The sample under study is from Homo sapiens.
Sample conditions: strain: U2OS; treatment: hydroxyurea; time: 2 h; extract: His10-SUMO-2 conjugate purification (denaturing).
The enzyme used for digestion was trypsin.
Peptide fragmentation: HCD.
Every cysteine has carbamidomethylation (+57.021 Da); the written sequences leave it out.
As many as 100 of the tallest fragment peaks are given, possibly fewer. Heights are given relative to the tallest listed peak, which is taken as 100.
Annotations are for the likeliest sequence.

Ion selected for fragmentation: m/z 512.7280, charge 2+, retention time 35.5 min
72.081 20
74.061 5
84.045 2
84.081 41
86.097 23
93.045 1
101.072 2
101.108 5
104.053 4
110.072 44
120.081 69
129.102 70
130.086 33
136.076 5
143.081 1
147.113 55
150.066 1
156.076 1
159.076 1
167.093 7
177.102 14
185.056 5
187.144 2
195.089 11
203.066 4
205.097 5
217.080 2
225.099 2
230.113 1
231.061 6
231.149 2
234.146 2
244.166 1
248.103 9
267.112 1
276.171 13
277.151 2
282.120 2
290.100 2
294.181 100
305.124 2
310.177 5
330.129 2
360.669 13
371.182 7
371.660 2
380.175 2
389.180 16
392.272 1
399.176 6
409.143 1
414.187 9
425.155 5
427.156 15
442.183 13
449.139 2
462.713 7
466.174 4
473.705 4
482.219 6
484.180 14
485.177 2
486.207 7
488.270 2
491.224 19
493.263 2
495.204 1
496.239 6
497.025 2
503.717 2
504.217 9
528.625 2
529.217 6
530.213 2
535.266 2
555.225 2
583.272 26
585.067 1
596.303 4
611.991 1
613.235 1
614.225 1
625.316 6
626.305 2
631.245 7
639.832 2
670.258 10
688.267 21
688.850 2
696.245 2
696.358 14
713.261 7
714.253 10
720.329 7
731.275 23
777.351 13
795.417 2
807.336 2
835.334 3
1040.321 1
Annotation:
147.113,y1 +K
294.181,y2 +F
496.239,y4 +SD
583.272,y5 +S
720.329,y6 +H
360.669,y6^2+
777.351,y7 +G
389.180,y7^2+
462.713,y8^2+ +F
248.103,b2 +[Carbamyl]-GF
305.124,b3 +G
442.183,b4 +H
529.217,b5 +S
731.275,b7 +SD
129.102,y1-18
130.086,y1-17
276.171,y2-18
277.151,y2-17
380.175,y7-18^2+
713.261,b7-18
414.187,a4
503.717,precursor-18^2+
504.217,precursor-17^2+
167.093,int GH-28
177.102,int FG-28
185.056,int SD-18
195.089,int GH
203.066,int SD
205.097,int FG
225.099,int HS
282.120,int GHS
290.100,int SSD
427.156,int HSSD
84.081,imm. K-17
101.108,imm. K
110.072,imm. H
120.081,imm. F
Peptide call: [Carbamyl]-GFGHSSDFK
Conf.: 99%
Could also be: none in contention
PTMs: carbamylation on the N-terminus
Formula: C45H61N13O15
Explained intensity: 70%
Protein match: Zinc finger protein 316 (ZNF316, A6NFI3)
Protein positions: 839-847
Organism: Homo sapiens
Observed mass: 1023.441 Da
Residues the ladder does not order: S6-D7